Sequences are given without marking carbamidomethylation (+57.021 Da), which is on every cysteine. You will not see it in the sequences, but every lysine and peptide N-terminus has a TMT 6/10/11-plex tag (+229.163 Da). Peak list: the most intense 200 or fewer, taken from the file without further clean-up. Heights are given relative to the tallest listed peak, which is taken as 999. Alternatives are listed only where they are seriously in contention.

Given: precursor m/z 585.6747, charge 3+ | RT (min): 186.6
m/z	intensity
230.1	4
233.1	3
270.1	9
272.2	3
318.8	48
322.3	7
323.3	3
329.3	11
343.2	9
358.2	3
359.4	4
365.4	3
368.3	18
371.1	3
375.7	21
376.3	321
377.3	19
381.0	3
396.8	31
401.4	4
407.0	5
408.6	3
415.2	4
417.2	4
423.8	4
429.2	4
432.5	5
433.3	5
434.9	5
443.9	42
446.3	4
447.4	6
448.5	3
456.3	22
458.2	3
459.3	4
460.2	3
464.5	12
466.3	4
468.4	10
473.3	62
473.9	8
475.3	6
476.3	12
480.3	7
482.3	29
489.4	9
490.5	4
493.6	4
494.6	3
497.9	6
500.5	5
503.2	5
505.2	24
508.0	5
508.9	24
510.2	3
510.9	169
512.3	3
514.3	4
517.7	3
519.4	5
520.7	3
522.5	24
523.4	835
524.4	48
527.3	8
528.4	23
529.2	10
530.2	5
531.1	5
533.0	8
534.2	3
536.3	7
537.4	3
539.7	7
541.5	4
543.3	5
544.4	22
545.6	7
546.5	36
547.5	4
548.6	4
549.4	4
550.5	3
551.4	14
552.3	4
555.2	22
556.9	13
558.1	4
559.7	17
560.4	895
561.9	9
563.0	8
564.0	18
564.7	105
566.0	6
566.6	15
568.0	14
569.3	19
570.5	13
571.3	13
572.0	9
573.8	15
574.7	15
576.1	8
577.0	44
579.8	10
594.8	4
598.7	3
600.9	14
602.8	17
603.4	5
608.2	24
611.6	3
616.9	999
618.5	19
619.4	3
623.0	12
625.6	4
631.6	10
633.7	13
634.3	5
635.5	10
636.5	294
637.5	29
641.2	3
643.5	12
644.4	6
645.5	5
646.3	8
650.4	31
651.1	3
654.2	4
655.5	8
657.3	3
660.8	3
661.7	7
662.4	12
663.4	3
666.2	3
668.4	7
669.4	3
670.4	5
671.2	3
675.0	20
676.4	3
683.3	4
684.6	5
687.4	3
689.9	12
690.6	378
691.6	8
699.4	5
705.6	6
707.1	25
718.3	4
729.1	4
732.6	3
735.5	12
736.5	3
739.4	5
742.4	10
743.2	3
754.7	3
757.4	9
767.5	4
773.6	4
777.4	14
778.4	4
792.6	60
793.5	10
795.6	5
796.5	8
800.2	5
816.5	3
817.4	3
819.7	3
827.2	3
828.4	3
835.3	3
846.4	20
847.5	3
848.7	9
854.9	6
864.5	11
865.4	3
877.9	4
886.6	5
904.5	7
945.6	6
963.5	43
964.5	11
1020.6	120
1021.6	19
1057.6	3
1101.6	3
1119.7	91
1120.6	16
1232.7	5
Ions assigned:
318.8: y3++
376.3: y1
377.3: y1 isotope
396.8: y5++
473.3: b7-H2O++
482.3: b7++
510.9: b8++
523.4: y2
524.4: y2 isotope
560.4: b9++
616.9: b10++
636.5: y3
637.5: y3 isotope
690.6: b11++
792.6: y5
793.5: y5 isotope
963.5: b7
964.5: b7 isotope
1020.6: b8
1021.6: b8 isotope
1119.7: b9
1120.6: b9 isotope
Interpretation: VFGEDSVGVIFK (confident)
Calculated mass: 1754.0020 Da
Bond coverage: 5 of 11
Protein: Phosphatidylinositol 4,5-bisphosphate 3-kinase catalytic subunit beta isoform (PIK3CB, P42338)
Taxon: Homo sapiens
Observed mass: 1754.002 Da

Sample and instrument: Material from Homo sapiens was analysed. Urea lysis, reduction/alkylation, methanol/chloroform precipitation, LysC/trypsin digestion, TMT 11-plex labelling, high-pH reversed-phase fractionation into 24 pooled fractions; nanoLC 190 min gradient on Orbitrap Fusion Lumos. The proteins underwent trypsin digestion. Fragment spectra were generated by CID and measured on Orbitrap Fusion Lumos. MS2 resolution: low (0.5 m/z tolerance).